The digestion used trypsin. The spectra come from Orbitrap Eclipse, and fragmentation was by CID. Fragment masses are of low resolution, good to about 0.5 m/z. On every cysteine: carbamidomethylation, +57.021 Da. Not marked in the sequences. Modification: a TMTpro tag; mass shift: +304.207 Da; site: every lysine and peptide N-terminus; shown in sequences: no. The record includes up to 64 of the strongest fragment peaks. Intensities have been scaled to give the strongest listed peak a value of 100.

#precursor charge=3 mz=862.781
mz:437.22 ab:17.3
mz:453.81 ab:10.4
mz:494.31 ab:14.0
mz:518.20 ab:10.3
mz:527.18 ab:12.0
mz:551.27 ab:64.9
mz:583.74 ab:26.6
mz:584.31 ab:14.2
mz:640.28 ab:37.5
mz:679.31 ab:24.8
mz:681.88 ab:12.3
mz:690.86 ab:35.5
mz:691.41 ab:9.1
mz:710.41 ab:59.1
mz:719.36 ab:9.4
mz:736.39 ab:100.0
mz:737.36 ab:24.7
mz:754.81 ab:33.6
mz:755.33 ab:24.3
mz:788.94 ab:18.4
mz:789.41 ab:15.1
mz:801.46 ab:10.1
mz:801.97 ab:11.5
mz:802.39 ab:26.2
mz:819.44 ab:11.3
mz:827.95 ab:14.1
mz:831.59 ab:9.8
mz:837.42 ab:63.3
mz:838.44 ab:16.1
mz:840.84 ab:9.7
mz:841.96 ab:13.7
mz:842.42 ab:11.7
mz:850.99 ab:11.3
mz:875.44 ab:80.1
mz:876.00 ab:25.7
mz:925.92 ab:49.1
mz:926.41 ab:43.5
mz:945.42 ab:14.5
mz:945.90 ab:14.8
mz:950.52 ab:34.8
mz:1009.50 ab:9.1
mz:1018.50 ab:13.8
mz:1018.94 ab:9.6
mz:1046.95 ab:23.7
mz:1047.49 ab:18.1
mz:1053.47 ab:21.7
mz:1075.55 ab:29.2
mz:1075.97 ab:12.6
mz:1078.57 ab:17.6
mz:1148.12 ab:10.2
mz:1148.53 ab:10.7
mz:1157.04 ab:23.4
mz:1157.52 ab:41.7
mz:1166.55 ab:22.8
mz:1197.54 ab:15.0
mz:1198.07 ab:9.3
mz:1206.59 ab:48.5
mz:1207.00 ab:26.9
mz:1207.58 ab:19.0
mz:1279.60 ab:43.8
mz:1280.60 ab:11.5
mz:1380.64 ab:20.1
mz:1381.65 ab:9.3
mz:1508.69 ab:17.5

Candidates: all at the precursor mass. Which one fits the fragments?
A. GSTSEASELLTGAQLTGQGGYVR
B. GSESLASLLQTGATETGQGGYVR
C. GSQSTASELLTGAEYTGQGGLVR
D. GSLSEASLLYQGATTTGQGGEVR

A, i.e. GSTSEASELLTGAQLTGQGGYVR.

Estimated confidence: almost certain
Explained peaks: 437.22 -> y3; 494.31 -> y4; 551.27 -> y5; 679.31 -> y6; 736.39 -> y7; 950.52 -> y9; 1078.57 -> y10; 1053.47 -> b8; 1166.55 -> b9; 1279.60 -> b10; 640.28 -> b10 2+; 1380.64 -> b11; 690.86 -> b11 2+; 1508.69 -> b13; 754.81 -> b13 2+; 925.92 -> b16 2+; 1018.50 -> b18 2+; 1046.95 -> b19 2+; 1075.55 -> b20 2+; 1157.52 -> b21 2+; 681.88 -> b11-H2O 2+; 1009.50 -> b18-H2O 2+; 1148.12 -> b21-H2O 2+; 719.36 -> b12 2+ or y7-NH3; 837.42 -> y8 or b6; 875.44 -> y17 2+ or b15 2+; 1206.59 -> y12 or b22 2+; 737.36 -> y7 iso1; 1280.60 -> b10 iso1; 1381.65 -> b11 iso1